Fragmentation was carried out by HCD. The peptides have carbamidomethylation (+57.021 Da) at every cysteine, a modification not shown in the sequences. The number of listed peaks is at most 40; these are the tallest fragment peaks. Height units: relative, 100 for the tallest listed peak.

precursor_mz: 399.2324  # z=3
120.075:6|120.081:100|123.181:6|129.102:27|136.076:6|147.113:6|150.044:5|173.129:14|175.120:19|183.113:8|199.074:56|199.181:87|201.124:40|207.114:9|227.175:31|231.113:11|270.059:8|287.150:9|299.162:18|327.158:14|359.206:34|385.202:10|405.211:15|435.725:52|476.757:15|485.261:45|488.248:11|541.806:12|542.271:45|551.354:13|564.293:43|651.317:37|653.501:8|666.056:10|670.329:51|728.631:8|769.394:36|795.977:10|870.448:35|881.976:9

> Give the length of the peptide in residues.
A total of 10 residues.

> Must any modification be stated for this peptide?
Nope.

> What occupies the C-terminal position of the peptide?
R = arginine.

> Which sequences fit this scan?
LLVTVQHTER (confidence 0.99)

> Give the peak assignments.
199.18 a2; 435.73 y7++; 670.33 y5; 485.26 y8++; 542.27 y4; 201.12 internal VT; 769.39 y6; 870.45 y7; 227.18 b2; 175.12 y1; 405.21 y3; 327.16 y5-NH3++; 173.13 internal VT-CO; 541.81 y9++; 385.20 y6++; 183.11 internal VT-H2O

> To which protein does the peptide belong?
Immunoglobulin-like domain-containing receptor 1 (ILDR1, Q86SU0), residues 24 to 33.

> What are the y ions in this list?
y1, y3, y4, y5, y6, y7, y8 and y9.

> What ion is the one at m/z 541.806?
That peak, m/z 541.806, is y9++: the last 9 residues (LVTVQHTER), charge 2+.